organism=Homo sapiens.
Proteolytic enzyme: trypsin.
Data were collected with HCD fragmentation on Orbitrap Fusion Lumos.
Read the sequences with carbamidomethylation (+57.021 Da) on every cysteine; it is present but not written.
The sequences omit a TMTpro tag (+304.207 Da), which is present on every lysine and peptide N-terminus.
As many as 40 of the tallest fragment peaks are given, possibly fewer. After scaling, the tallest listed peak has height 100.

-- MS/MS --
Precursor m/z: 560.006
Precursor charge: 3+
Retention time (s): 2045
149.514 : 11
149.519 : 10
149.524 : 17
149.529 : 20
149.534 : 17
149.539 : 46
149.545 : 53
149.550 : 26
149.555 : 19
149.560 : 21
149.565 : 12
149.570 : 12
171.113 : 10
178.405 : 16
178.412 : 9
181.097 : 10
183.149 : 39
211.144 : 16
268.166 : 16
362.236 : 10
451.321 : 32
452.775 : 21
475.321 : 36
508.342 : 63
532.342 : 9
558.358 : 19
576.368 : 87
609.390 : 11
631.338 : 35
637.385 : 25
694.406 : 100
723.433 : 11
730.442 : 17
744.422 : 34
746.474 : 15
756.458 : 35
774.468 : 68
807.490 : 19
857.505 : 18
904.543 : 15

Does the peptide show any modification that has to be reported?
No, there is none to report.

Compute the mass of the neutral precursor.
1676.996 Da, obtained as 3 × (m/z − 1.00728).

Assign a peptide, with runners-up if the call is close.
GITPTPLGEGK
Conf.: 0.99
Runners-up: none

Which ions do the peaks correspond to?
y1	451.32
y2	508.34
y3	637.39
y4	694.41
y5	807.49
y6	904.54
y6++	452.78
b1	362.24
b2	475.32
b3	576.37
b5	774.47
b3-H2O	558.36
b5-H2O	756.46
a5	746.47
LG internal	171.11
PL-CO internal	183.15
PL internal	211.14
PLG internal	268.17

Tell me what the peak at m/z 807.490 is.
It is y5 at m/z 807.490: the last 5 residues (LGEGK), charge 1+.